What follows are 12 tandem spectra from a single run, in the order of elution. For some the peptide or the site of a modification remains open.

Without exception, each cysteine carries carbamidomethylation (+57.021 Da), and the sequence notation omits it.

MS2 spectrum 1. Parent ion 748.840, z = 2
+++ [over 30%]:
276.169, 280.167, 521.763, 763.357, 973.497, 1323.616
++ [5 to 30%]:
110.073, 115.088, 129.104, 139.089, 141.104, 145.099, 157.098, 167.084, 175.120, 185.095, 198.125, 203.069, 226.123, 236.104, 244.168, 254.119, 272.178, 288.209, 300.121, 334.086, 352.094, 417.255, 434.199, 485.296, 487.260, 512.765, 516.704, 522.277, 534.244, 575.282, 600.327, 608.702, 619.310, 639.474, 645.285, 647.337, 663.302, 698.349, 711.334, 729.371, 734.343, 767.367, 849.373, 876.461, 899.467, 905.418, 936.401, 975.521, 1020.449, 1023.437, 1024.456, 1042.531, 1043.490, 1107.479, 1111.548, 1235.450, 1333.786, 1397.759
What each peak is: {"y1 +R": 175.120, "y2 +T": 276.169, "y5 +PSD": 575.282, "y7 +TS": 763.357, "y8 +L": 876.461, "y9 +P": 973.497, "y9 2+": 487.260, "y6-NH3": 645.285, "y10-H3PO4": 1042.531, "y10-H3PO4 2+": 521.763, "a2": 145.099, "int. PSD": 300.121, "int. PSS[+79.9663]": 352.094}
Candidates:
#1 TAPSS[+79.9663]PLTSPSDTR, 85%
Intensity explained: 38%
Bonds covered: 6 of 13
Protein's organism: Mus musculus

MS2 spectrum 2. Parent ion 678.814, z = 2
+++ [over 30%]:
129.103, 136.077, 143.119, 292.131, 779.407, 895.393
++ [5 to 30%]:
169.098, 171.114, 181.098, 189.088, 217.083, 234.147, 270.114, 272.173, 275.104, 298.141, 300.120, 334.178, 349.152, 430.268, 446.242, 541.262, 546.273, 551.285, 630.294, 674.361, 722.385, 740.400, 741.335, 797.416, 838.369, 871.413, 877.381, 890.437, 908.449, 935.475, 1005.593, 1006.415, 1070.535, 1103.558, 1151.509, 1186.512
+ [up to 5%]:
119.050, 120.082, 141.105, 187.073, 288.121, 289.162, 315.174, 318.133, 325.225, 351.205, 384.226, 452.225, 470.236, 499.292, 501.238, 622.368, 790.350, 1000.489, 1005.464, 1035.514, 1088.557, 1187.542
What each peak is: {"y2 +KS": 234.147, "y4 +PV": 430.268, "y8": 838.369, "y9 +G": 895.393, "y11 +YQ": 1186.512, "b2 +AV": 171.114, "b3 +Y": 334.178, "y5-H3PO4": 499.292, "y8-H3PO4": 740.400, "y9-H3PO4": 797.416, "y9-H2O": 877.381, "y11-H3PO4": 1088.557, "b5-H2O": 501.238, "b10-H2O": 1006.415, "a2": 143.119, "int. YQ": 292.131, "int. PVK": 325.225, "int. YQG": 349.152, "imm. Y": 136.077}
Candidates:
#1 AVYQGPGSS[+79.9663]PVKS, 90%
#2 AVYQGPGS[+79.9663]SPVKS, 5%
These differ only in where the modification sits.
Intensity explained: 52%
Bonds covered: 6 of 12
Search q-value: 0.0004
Protein's organism: Mus musculus

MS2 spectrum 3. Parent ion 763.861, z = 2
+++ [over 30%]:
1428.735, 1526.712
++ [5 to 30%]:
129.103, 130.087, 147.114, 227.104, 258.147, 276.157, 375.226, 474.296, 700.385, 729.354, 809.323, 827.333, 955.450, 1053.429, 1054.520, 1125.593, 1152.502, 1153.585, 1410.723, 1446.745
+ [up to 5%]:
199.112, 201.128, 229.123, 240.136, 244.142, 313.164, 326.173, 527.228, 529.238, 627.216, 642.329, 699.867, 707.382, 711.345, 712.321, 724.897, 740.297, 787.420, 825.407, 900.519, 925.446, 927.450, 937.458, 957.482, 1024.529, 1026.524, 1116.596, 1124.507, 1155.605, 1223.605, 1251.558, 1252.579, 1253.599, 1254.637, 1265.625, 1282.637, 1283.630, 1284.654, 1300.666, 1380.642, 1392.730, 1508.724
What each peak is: {"y1 +K": 147.114, "y2 +E": 276.157, "y3 +V": 375.226, "y4 +V": 474.296, "y6 +PE": 700.385, "y7 +S": 787.420, "y8 +L": 900.519, "y10 +SE": 1116.596, "b2 +RS": 244.142, "b5 +S[+79.9663]SE": 627.216, "b6 +L": 740.297, "b7 +S": 827.333, "b9 +PE": 1053.429, "b9 2+": 527.228, "b10 +V": 1152.502, "b11 +V": 1251.558, "y1-H2O": 129.103, "y1-NH3": 130.087, "y2-H2O": 258.147, "b3-H3PO4": 313.164, "b5-H3PO4": 529.238, "b6-H3PO4": 642.329, "b7-H3PO4": 729.354, "b7-H2O": 809.323, "b9-H3PO4": 955.450, "b10-H3PO4": 1054.520, "b11-H3PO4": 1153.585, "b12-H3PO4": 1282.637, "a10": 1124.507, "p": 1526.712, "int. PE": 227.104, "int. PEV": 326.173, "b12-H3PO4 isotope": 1283.630}
Candidates:
#1 RSS[+79.9663]SELSPEVVEK, 90%
Intensity explained: 59%
Bonds covered: 9 of 12
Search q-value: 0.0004
Protein's organism: Mus musculus

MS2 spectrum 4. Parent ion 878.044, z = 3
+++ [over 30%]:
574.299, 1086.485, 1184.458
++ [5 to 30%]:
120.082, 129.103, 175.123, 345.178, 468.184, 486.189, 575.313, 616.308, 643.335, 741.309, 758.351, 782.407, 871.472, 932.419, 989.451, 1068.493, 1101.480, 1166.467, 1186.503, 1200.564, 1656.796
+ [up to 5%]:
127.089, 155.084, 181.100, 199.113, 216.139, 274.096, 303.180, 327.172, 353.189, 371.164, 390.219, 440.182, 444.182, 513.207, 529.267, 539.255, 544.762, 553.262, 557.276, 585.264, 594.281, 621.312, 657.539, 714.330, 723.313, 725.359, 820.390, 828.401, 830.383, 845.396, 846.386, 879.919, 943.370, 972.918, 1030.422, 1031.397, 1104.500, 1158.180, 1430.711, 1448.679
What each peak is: {"y1 +R": 175.123, "y2 +Q": 303.180, "y3 +S": 390.219, "y5 +PS": 574.299, "y6 +S[+79.9663]": 741.309, "y8 +SD": 943.370, "y11 +PGS": 1184.458, "b2 +SK": 216.139, "b3 +E": 345.178, "b5 +PS": 529.267, "b6 +S": 616.308, "b11": 1101.480, "b12 +V": 1200.564, "b14 +FT": 1448.679, "b17 2+ +PGS": 845.396, "y5-NH3": 557.276, "y7-H3PO4": 758.351, "y9-H3PO4": 932.419, "y10-H3PO4": 989.451, "y11-H3PO4": 1086.485, "y11-H2O": 1166.467, "y12-H3PO4 2+": 594.281, "b2-NH3": 199.113, "b3-H2O": 327.172, "b18-H2O 2+": 879.919, "int. PG-CO": 127.089, "int. PG": 155.084, "int. PGTDD": 486.189, "imm. F": 120.082}
Candidates:
#1 SKEPSSPGTDDVFTPGSSDS[+79.9663]PSSQR, 90%
Intensity explained: 69%
Bonds covered: 13 of 24
Protein's organism: Mus musculus

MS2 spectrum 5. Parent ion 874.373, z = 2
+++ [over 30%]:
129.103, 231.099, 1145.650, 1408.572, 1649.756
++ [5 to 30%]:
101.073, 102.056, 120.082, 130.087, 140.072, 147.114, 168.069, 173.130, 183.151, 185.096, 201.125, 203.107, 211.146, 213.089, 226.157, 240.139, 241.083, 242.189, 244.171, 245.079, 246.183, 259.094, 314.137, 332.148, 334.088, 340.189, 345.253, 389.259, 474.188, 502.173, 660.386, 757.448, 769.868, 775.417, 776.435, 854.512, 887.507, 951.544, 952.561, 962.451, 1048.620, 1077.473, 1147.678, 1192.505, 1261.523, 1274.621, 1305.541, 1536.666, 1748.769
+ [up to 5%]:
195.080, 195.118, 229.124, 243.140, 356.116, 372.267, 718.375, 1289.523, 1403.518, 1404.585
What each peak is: {"y1 +K": 147.114, "y2 +V": 246.183, "y3 +V": 345.253, "y6 +EED": 718.375, "y8 +ED": 962.451, "y9 +D": 1077.473, "y10 +D": 1192.505, "b2 +LK": 242.189, "b3 +F": 389.259, "b11": 1403.518, "y1-H2O": 129.103, "y1-NH3": 130.087, "y11-H3PO4": 1261.523, "y12-H3PO4": 1408.572, "y13-H3PO4": 1536.666, "b11-H3PO4": 1305.541, "b12-H3PO4": 1404.585, "imm. E": 102.056, "imm. F": 120.082}
Candidates:
#1 LKFS[+79.9663]DDEDEEDVVK, 99%
Intensity explained: 34%
Bonds covered: 9 of 13
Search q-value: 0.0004
Protein's organism: Mus musculus

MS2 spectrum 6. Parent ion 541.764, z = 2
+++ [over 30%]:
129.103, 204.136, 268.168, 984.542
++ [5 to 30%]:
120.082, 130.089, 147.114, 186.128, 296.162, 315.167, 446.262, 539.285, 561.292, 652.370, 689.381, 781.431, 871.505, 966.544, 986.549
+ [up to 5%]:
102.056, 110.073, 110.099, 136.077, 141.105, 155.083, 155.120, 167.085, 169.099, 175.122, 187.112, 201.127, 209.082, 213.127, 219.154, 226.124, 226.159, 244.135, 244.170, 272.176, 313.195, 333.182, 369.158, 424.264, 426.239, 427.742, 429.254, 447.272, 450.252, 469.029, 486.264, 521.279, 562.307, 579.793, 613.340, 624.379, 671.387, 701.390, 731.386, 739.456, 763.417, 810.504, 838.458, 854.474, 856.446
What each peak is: {"y1 +K": 147.114, "y2 +G": 204.136, "y3 +E": 333.182, "y4 +L": 446.262, "y5 +D": 561.292, "y6 +K": 689.381, "y1-H2O": 129.103, "y1-NH3": 130.089, "y2-NH3": 187.112, "y3-H2O": 315.167, "y6-H2O": 671.387, "y8-H3PO4": 871.505, "b3-H3PO4": 296.162, "b4-H3PO4": 424.264, "b5-H3PO4": 539.285, "b6-H3PO4": 652.370, "imm. E": 102.056}
Candidates:
#1 [+42.0106]-AS[+79.9663]LKDLEGK, 99%
Intensity explained: 42%
Bonds covered: 6 of 8
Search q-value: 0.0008
Protein's organism: Mus musculus

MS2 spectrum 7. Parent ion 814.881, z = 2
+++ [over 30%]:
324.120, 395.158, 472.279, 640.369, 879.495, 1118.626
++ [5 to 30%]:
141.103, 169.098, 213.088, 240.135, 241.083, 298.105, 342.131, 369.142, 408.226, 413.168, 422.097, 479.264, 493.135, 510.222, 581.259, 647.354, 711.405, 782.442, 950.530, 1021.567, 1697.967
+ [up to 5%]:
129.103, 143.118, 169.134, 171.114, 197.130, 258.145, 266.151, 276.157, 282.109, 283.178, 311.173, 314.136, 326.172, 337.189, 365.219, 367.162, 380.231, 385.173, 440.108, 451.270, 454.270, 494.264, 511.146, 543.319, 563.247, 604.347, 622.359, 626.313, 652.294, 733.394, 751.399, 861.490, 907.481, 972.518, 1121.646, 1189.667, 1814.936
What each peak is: {"y2 +EK": 276.157, "y4 +PV": 472.279, "y5 +A": 543.319, "y6 +P": 640.369, "y7 +A": 711.405, "y8 +A": 782.442, "y9 +P": 879.495, "y10 +A": 950.530, "y11 +A": 1021.567, "y12 +P": 1118.626, "y13 +A": 1189.667, "b3 +[+42.0106]-S[+79.9663]ET": 440.108, "b4 +A": 511.146, "y1-H2O": 129.103, "y2-H2O": 258.145, "y4-H2O": 454.270, "y6-H2O": 622.359, "y9-H2O": 861.490, "b2-H3PO4": 241.083, "b3-H3PO4": 342.131, "b3-H2O": 422.097, "b4-H3PO4": 413.168, "b4-H2O": 493.135, "b5-H3PO4": 510.222, "b6-H3PO4": 581.259, "b7-H3PO4": 652.294, "int. AP-CO": 141.103, "int. AP": 169.098, "int. PV-CO": 169.134, "int. PV": 197.130, "int. APA": 240.135, "int. PAP": 266.151, "int. APAA": 311.173, "int. PVE": 326.172, "int. PAAP": 337.189, "int. PAPV": 365.219, "int. PAAPA": 408.226, "int. PAAPAA": 479.264, "int. PAPVE": 494.264}
Candidates:
#1 [+42.0106]-S[+79.9663]ETAPAAPAAPAPVEK, 85%
Intensity explained: 74%
Bonds covered: 11 of 15
Protein's organism: Mus musculus

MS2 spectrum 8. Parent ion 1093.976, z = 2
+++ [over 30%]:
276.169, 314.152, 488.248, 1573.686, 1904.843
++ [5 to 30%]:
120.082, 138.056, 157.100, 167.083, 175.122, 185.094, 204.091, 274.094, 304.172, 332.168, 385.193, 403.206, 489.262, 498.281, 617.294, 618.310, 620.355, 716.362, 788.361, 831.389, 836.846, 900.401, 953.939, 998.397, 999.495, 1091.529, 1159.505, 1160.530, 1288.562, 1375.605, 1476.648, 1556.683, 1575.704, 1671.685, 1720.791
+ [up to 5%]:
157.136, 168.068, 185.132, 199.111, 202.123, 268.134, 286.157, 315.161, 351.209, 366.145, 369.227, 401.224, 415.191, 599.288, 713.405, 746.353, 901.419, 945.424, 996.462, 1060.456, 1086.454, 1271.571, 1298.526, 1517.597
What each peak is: {"y1 +R": 175.122, "y2 +T": 276.169, "y4 +PD": 488.248, "y5 +E": 617.294, "y6 +V": 716.362, "y7 +D": 831.389, "y8 +S[+79.9663]": 998.397, "y14": 1671.685, "b2 +AL": 185.132, "y5-H2O": 599.288, "y8-H3PO4": 900.401, "y9-H3PO4": 999.495, "y10-H3PO4": 1159.505, "y11-H3PO4": 1288.562, "y12-H3PO4": 1375.605, "y13-H3PO4": 1476.648, "y14-H3PO4": 1573.686, "y15-H3PO4": 1720.791, "y17-H3PO4": 1904.843, "b4-H2O": 351.209, "b5-H2O": 498.281, "a2": 157.136, "int. PS-CO": 157.100, "int. PS-H2O": 167.083, "int. PS": 185.094, "int. PT": 199.111, "imm. F": 120.082}
Candidates:
#1 ALPSFPTSECVS[+79.9663]DVEPDTR, 99%
Intensity explained: 67%
Bonds covered: 9 of 18
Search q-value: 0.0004
Protein's organism: Mus musculus

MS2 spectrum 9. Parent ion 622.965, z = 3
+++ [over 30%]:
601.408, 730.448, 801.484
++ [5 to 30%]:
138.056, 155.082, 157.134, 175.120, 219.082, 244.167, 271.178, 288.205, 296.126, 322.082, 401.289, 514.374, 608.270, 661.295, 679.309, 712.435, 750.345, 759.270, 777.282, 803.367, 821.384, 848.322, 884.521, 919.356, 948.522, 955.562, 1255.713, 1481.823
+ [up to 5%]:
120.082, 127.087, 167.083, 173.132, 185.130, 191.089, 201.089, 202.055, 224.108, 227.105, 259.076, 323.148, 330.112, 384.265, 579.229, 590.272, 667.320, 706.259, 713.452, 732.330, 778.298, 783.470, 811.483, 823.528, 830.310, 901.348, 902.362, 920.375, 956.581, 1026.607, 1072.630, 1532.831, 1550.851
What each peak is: {"y1 +R": 175.120, "y2 +I": 288.205, "y3 +I": 401.289, "y4 +I": 514.374, "y5 +S": 601.408, "y6 +E": 730.448, "y7 +A": 801.484, "y8 +M[+15.9949]": 948.522, "b2 +GP": 155.082, "b3 +S[+79.9663]": 322.082, "b8": 777.282, "b9 +A": 848.322, "b10 +A": 919.356, "y2-NH3": 271.178, "y3-NH3": 384.265, "y6-H2O": 712.435, "y7-H2O": 783.470, "y8-CH4SO": 884.521, "y9-CH4SO": 955.562, "y13-CH4SO": 1255.713, "b7-H3PO4": 608.270, "b8-H3PO4": 679.309, "b8-H2O": 759.270, "b9-H3PO4": 750.345, "b9-H2O": 830.310, "b10-H3PO4": 821.384, "b10-H2O": 901.348, "a2": 127.087, "int. AE": 201.089, "int. AM[+15.9949]": 219.082, "int. PE": 227.105}
Candidates:
#1 GPS[+79.9663]PETGAAAM[+15.9949]AESIIIR, 95%
Intensity explained: 79%
Bonds covered: 12 of 17
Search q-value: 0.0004
Protein's organism: Mus musculus

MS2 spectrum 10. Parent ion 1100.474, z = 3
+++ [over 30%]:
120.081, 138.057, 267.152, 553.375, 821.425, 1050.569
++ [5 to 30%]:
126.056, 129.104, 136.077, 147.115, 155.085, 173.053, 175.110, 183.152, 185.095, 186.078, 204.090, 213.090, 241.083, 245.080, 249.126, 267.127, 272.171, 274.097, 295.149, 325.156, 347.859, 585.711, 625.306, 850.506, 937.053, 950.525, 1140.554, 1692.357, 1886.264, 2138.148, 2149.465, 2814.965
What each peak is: none made
Candidates: no peptide assigned

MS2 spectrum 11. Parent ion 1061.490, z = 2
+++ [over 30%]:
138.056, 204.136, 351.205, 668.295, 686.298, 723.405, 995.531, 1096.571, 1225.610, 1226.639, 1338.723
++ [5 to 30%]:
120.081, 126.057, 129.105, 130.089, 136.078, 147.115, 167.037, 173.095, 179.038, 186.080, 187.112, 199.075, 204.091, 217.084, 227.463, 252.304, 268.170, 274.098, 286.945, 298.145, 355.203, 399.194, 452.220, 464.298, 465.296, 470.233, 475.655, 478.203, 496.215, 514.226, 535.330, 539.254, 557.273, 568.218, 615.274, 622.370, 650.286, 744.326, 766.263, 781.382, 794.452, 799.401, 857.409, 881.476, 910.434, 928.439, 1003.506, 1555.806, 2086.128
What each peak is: {"y1 +K": 147.115, "y2 +G": 204.136, "y3 +F": 351.205, "y4 +I": 464.298, "y5 +A": 535.330, "y6 +S": 622.370, "y7 +T": 723.405, "y8 +A": 794.452, "y9 +S": 881.476, "y10 +N": 995.531, "y11 +T": 1096.571, "y12 +E": 1225.610, "y13 +I": 1338.723, "b2 +AT": 173.095, "y1-H2O": 129.105, "y1-NH3": 130.089, "y2-NH3": 187.112, "b3-H2O": 268.170, "b4-H3PO4": 355.203, "b5-H3PO4": 470.233, "b7-H3PO4": 686.298, "b7-H2O": 766.263, "b8-H3PO4": 799.401, "b9-H3PO4": 928.439, "int. SE": 217.084, "imm. F": 120.081}
Candidates:
#1 ATLS[+79.9663]DSEIETNSATSAIFGK, 85%
#2 ATLSDS[+79.9663]EIETNSATSAIFGK, 10%
These differ only in where the modification sits.
Intensity explained: 58%
Bonds covered: 14 of 19
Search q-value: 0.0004
Protein's organism: Mus musculus

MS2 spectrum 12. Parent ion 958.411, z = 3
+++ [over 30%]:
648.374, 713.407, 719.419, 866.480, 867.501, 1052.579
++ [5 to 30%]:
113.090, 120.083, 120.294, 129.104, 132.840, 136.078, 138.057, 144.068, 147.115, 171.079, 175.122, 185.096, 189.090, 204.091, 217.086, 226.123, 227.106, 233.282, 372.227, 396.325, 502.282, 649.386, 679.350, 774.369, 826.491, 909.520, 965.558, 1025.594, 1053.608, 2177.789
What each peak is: {"y1 +K": 147.115, "y6": 648.374, "y7 +A": 719.419, "y8 +F": 866.480, "y9 +V": 965.558, "y10 +S": 1052.579, "b2 +SE": 217.086, "y1-H2O": 129.104, "a2": 189.090, "int. PS": 185.096, "imm. F": 120.083}
Candidates:
#1 SEDDS[+79.9663]AKFDSNEEDTASVFAPSFGLK, 45%
#2 SEDDSAKFDS[+79.9663]NEEDTASVFAPSFGLK, 30%
#3 SEDDSAKFDSNEEDT[+79.9663]ASVFAPSFGLK, 10%
These differ only in where the modification sits.
Protein's organism: Mus musculus

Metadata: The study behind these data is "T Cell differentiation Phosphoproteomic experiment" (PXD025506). The sample comes from Mus musculus. The sample: strain: D10.G4.1 T cell line; material: CD4+ T cells; time: 10 min; medium: RPMI 1640 with 10% fetal bovine serum and IL-2; extract: Fe-NTA phosphopeptide enrichment of tryptic digest. Proteins were cut into peptides with trypsin. The data come from Q Exactive HF.